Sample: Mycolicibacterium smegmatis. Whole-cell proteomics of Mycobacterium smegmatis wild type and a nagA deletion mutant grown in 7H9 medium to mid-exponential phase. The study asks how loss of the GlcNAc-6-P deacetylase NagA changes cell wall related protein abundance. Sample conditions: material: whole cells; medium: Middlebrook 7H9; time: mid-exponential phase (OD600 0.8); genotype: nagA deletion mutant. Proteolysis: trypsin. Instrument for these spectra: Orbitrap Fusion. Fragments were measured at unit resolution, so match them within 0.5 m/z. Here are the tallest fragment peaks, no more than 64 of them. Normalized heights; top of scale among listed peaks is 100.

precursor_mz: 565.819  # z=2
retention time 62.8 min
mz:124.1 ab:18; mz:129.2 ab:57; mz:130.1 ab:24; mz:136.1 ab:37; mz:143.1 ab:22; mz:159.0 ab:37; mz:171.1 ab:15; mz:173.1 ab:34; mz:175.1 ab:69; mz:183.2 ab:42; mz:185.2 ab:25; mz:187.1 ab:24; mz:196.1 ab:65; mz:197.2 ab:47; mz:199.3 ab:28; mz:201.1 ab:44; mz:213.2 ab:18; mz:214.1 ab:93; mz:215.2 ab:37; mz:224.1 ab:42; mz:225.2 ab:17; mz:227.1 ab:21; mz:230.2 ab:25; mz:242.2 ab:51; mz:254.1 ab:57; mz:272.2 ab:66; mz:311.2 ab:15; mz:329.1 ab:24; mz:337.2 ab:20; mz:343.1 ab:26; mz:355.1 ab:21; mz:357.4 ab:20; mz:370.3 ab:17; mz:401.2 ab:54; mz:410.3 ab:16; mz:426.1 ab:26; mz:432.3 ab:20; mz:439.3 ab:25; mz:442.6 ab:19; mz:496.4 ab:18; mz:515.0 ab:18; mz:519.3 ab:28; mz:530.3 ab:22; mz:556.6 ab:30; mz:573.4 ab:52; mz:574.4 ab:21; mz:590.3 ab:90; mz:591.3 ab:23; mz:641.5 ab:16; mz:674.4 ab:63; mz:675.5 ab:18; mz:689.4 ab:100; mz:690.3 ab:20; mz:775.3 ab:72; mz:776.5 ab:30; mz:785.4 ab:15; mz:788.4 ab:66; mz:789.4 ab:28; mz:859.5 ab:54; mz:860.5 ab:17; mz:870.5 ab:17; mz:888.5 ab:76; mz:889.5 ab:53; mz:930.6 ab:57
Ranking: {"LSAAVVASWAR": 0.99}
Molecular formula: C51H83N15O14
Theoretical neutral mass: 1129.6244 Da
Cleavages seen: 8 of 10
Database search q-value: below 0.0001
Measured neutral mass: 1129.623 Da
Stretches of unproven order: L1-S2, W9-A10
Annotation:
mz:124.1 ab:18 ?; mz:129.2 ab:57 ?; mz:130.1 ab:24 ?; mz:136.1 ab:37 ?; mz:143.1 ab:22 ?; mz:159.0 ab:37 imm. W; mz:171.1 ab:15 ?; mz:173.1 ab:34 a(2); mz:175.1 ab:69 y(1); mz:183.2 ab:42 b(2)-H2O; mz:185.2 ab:25 ?; mz:187.1 ab:24 ?; mz:196.1 ab:65 ?; mz:197.2 ab:47 ?; mz:199.3 ab:28 ?; mz:201.1 ab:44 b(2); mz:213.2 ab:18 ?; mz:214.1 ab:93 ?; mz:215.2 ab:37 ?; mz:224.1 ab:42 ?; mz:225.2 ab:17 ?; mz:227.1 ab:21 ?; mz:230.2 ab:25 ?; mz:242.2 ab:51 ?; mz:254.1 ab:57 b(3)-H2O; mz:272.2 ab:66 b(3); mz:311.2 ab:15 ?; mz:329.1 ab:24 ?; mz:337.2 ab:20 ?; mz:343.1 ab:26 b(4); mz:355.1 ab:21 ?; mz:357.4 ab:20 ?; mz:370.3 ab:17 ?; mz:401.2 ab:54 ?; mz:410.3 ab:16 ?; mz:426.1 ab:26 ?; mz:432.3 ab:20 y(3); mz:439.3 ab:25 ?; mz:442.6 ab:19 ?; mz:496.4 ab:18 ?; mz:515.0 ab:18 ?; mz:519.3 ab:28 y(4); mz:530.3 ab:22 ?; mz:556.6 ab:30 precursor-H2O++; mz:573.4 ab:52 ?; mz:574.4 ab:21 ?; mz:590.3 ab:90 y(5); mz:591.3 ab:23 y(5) M+1; mz:641.5 ab:16 ?; mz:674.4 ab:63 ?; mz:675.5 ab:18 ?; mz:689.4 ab:100 y(6); mz:690.3 ab:20 y(6) M+1; mz:775.3 ab:72 ?; mz:776.5 ab:30 ?; mz:785.4 ab:15 ?; mz:788.4 ab:66 y(7); mz:789.4 ab:28 y(7) M+1; mz:859.5 ab:54 y(8); mz:860.5 ab:17 y(8) M+1; mz:870.5 ab:17 ?; mz:888.5 ab:76 ?; mz:889.5 ab:53 ?; mz:930.6 ab:57 y(9)